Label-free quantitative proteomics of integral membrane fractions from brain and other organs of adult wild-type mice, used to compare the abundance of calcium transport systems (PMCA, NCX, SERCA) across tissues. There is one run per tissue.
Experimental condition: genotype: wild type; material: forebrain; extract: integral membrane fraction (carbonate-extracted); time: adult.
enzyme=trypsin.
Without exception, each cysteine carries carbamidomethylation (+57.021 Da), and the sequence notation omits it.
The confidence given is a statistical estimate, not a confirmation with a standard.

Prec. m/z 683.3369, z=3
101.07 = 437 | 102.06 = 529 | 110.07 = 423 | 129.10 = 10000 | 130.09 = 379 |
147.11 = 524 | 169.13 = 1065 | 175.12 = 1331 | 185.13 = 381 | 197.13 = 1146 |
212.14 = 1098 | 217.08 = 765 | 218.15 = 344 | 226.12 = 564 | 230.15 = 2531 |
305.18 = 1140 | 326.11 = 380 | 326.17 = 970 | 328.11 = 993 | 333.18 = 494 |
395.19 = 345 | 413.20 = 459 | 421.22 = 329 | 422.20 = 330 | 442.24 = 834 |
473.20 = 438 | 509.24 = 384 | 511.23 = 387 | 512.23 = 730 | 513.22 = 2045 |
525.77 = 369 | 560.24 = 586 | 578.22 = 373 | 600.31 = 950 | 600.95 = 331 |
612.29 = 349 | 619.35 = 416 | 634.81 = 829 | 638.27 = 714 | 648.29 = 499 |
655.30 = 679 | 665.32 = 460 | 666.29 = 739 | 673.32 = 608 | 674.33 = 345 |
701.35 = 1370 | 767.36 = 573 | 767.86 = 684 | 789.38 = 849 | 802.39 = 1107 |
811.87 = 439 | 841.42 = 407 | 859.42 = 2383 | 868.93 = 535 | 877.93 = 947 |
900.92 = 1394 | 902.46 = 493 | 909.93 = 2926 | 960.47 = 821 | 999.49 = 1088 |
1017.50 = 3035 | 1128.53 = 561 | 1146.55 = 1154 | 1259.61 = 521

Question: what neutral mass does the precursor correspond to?
2046.989 Da, i.e. (m/z − 1.00728) × 3.

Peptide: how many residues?
Residues: 20.

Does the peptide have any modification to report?
Yes, as follows: oxidation on M7.

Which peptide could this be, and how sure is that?
TKPVESM[+15.9949]LEGTGTTSAHGTK, confident, 99%

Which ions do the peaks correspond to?
102.06	imm E
110.07	imm H
129.10	y1-H2O
130.09	y1-NH3
147.11	y1
169.13	internal PV-CO
197.13	internal PV
212.14	b2-H2O
217.08	internal ES
230.15	b2
305.18	y3
326.17	internal PVE
395.19	b7^2
413.20	internal PVES
421.22	y9-H2O^2
442.24	y4
509.24	y11^2
560.24	internal PVESM[+15.9949]
600.31	y6
665.32	b13-H2O^2
673.32	internal PVESM[+15.9949]L
674.33	b13^2
701.35	y7
789.38	b7
802.39	y8
811.87	y16^2
841.42	y9-H2O
859.42	y9
877.93	y18-CH4SO^2
900.92	b18^2
902.46	b8
909.93	y18^2
960.47	y10
999.49	y11-H2O
1017.50	y11
1128.53	y12-H2O
1146.55	y12
1259.61	y13

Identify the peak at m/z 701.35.
The ion at m/z 701.35 is y7, corresponding to the last 7 residues (TSAHGTK), charge 1+.

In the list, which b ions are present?
b2, b7, b8, b13 and b18.

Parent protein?
Solute carrier family 7 member 14 (Slc7a14, Q8BXR1), residues 29 to 48.

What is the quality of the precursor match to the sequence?
Taking 683.3370 as the calculated m/z, the error equals -0.2 ppm.